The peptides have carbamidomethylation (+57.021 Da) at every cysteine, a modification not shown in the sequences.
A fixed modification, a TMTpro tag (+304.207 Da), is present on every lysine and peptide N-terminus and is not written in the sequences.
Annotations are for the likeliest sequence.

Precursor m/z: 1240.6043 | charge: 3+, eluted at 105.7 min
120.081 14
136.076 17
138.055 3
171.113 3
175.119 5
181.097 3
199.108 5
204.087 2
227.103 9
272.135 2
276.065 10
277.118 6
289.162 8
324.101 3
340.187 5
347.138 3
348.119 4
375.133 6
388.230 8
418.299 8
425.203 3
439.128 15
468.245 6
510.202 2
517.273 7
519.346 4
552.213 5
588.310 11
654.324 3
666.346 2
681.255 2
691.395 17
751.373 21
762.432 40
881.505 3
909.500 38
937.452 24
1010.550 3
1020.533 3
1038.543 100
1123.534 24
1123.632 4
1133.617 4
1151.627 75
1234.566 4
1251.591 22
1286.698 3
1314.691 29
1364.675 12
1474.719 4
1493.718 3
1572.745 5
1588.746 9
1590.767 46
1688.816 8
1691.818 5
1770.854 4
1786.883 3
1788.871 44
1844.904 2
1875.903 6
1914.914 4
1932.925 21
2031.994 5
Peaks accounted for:
imm F: 120.081
imm Y: 136.076
internal-PT-CO: 171.113
y1: 175.119
internal-PT-H2O: 181.097
internal-PT: 199.108
internal-PE: 227.103
y2-NH3: 272.135
internal-CD: 276.065
internal-FE: 277.118
y2: 289.162
internal-YC: 324.101
internal-PEI: 340.187
internal-CDV: 375.133
y3: 388.230
b1: 418.299
internal-PTPE: 425.203
internal-YCD: 439.128
internal-PEIQ: 468.245
y4: 517.273
b2: 519.346
internal-LYCD: 552.213
y5: 588.310
internal-PEIQW: 654.324
internal-PTPEIQ: 666.346
b4: 691.395
y6: 751.373
b5: 762.432
a6: 881.505
b6: 909.500
y7: 937.452
a7: 1010.550
b7-H2O: 1020.533
b7: 1038.543
y8: 1123.534
a8: 1123.632
b8-H2O: 1133.617
b8: 1151.627
y9-NH3: 1234.566
y9: 1251.591
a9: 1286.698
b9: 1314.691
y10: 1364.675
b10: 1474.719
y11: 1493.718
y12: 1590.767
b12: 1688.816
y13: 1691.818
y14-H2O: 1770.854
y14: 1788.871
b14: 1844.904
y15: 1875.903
y16-H2O: 1914.914
y16: 1932.925
y17: 2031.994
Proposed sequence: LTGDAFELYCDVVGSPTPEIQWWYAEVNR
Match confidence: almost certain
Elemental formula: C164[13C]7H248N38[15N]2O51S; Error: -0.7 ppm; Intensity explained: 96%; Cleavages seen: 26 of 28; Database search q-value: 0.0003; Protein: Neuroplastin (Nptn, P97546); Location: 43-71; Species: Rattus norvegicus; Observed mass: 3718.791 Da; Order not shown by the fragments: G3-D4, D11-V12

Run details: Biological source: Rattus norvegicus. Recorded for this sample: material: hippocampus; time: aged (70 weeks old at start); tmt mix: ethanol gavage and water gavage rats; fraction: 2. Digestion of the proteins employed trypsin. The peptides were measured on Q Exactive HF.